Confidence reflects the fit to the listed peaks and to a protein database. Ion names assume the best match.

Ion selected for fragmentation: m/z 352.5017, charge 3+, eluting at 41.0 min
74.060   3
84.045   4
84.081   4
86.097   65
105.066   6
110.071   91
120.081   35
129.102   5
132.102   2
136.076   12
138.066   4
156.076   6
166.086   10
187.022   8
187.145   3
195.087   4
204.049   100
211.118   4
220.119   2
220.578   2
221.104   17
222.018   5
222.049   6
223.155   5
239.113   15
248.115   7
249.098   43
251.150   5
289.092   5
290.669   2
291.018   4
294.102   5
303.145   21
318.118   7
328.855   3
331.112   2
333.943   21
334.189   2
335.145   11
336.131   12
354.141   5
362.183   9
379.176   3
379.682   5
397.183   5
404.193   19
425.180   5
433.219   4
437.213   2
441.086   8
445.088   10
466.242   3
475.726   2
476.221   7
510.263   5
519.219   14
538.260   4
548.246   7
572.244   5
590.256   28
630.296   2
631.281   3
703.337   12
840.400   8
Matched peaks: 166.09 -> y1+, 303.15 -> y2+, 404.19 -> y3+, 519.22 -> y4+, 590.26 -> y5+, 703.34 -> y6+, 840.40 -> y7+, 466.24 -> b4+, 572.24 -> y5-H2O+, 475.73 -> y8-H2O++, 476.22 -> y8-NH3++, 335.15 -> b3-H2O+, 336.13 -> b3-NH3+, 211.12 -> TH-CO internal, 221.10 -> TH-H2O internal, 223.16 -> HI-CO internal, 239.11 -> TH internal, 251.15 -> HI internal, 354.14 -> DTH internal, 425.18 -> ADTH internal, 437.21 -> HIAD internal, 74.06 -> imm(T), 84.05 -> imm(Q-NH3), 86.10 -> imm(L/I), 110.07 -> imm(H), 120.08 -> imm(F)
Likeliest peptide: SQHIADTHF (prob. 0.99)
Mods: none
Elemental formula: C46H66N14O15
Theoretical neutral mass: 1054.4832 Da
Precursor mass error: +0.1 ppm
Intensity explained: 55%
Bond coverage: 7 of 8
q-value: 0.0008
Protein's organism: Homo sapiens
Neutral mass: 1054.483 Da

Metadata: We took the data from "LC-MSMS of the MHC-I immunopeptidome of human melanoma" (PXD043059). The sample originates from Homo sapiens. Protease: none. Spectra from orbitrap.